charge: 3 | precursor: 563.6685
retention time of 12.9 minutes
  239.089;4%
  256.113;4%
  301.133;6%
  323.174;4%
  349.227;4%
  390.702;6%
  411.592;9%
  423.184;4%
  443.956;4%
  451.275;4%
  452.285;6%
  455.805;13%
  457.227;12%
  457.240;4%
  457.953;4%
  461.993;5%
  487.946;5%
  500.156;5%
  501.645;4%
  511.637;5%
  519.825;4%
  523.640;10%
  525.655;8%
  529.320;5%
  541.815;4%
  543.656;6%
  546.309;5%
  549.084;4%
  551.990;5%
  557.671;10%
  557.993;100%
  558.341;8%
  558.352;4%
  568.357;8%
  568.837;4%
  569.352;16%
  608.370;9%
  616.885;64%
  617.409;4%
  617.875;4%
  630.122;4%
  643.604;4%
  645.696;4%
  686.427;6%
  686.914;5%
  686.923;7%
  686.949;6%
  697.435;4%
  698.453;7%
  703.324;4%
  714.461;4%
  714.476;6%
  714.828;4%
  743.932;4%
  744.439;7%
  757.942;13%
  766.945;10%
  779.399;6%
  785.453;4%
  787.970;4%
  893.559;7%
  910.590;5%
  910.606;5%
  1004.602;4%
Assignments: 301.133 [b2], 323.174 [int(PPQ)], 349.227 [y6-NH3++], 411.592 [y11+++], 455.805 [y8++], 457.227 [b3], 519.825 [y9++], 525.655 [y13+++], 557.671 [p-H2O+++], 557.993 [p-NH3+++], 568.357 [y10++], 569.352 [y5-NH3], 608.370 [y11-NH3++], 616.885 [y11++], 686.427 [y12-NH3++], 686.923 [y12-NH3++ iso1], 697.435 [y6-NH3], 714.476 [y6], 757.942 [b13++], 779.399 [b6], 787.970 [y13++], 893.559 [y8-NH3], 910.590 [y8]
Candidate sequences:
1. NWRPPQPVKGRVVR - 0.99
PTMs: none; Chemical formula: C76H125N27O17; Mass error: +5.3 ppm; Share of listed intensity explained: 62%; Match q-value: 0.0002; Protein match: Carbonic anhydrase 3 (Ca3, P16015); Species: Mus musculus; Residues the ladder does not order: P7-V8, K9-V13

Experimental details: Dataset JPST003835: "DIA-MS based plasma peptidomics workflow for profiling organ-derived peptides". This one is from Mus musculus. Sample details: material: liver; extract: endogenous peptide extract. Take into account that no protease digestion was applied to these peptides. Tandem mass spectra were obtained on timsTOF HT.